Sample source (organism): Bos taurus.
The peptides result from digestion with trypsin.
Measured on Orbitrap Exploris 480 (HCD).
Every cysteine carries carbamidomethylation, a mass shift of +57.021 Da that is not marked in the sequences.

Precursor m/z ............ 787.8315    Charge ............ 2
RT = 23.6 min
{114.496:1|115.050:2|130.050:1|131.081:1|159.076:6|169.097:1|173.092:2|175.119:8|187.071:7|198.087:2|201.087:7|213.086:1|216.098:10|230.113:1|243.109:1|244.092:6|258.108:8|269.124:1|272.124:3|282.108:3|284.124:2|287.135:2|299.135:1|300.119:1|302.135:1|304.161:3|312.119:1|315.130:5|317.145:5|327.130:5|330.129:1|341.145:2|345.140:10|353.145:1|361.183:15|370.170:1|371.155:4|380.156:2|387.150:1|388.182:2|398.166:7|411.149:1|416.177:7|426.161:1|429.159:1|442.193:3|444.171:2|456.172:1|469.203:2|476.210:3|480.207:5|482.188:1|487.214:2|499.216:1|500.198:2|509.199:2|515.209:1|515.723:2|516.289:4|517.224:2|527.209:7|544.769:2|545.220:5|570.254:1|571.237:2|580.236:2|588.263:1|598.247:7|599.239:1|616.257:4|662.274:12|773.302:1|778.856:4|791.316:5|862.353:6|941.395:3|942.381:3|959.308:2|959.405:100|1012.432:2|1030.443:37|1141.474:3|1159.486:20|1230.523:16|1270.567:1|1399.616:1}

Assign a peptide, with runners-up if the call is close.
TGGEAEAPAEGEN[Deamidated]GER
Estimated probability: 0.99
Next best: none

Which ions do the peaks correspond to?
y1 175.119
y2 304.161
y3 361.183
y4 476.210
y6 662.274
y7 791.316
y8 862.353
y9 959.405
y9++ 480.207
y10 1030.443
y10++ 515.723
y11 1159.486
y12 1230.523
b2 159.076
b3 216.098
b4 345.140
b5 416.177
b6 545.220
b7 616.257
y2-NH3 287.135
y7-H2O 773.302
y9-H2O 941.395
y9-NH3 942.381
y10-H2O 1012.432
y11-H2O 1141.474
y11-H2O++ 571.237
b3-H2O 198.087
b4-H2O 327.130
b5-H2O 398.166
b6-H2O 527.209
b7-H2O 598.247
a2 131.081
a4 317.145
a5 388.182
a6 517.224
a7 588.263
GG internal 115.050
AP internal 169.097
EA-CO internal 173.092
GE internal 187.071
EA internal 201.087
GGE internal 244.092
GEA internal 258.108
AEA internal 272.124
EAE-H2O internal 312.119
GGEA internal 315.130
EAE internal 330.129
GEAE internal 387.150

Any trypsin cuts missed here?
No.

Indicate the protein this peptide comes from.
Sodium/potassium/calcium exchanger 1 (SLC24A1, Q28139), residues 750 to 765.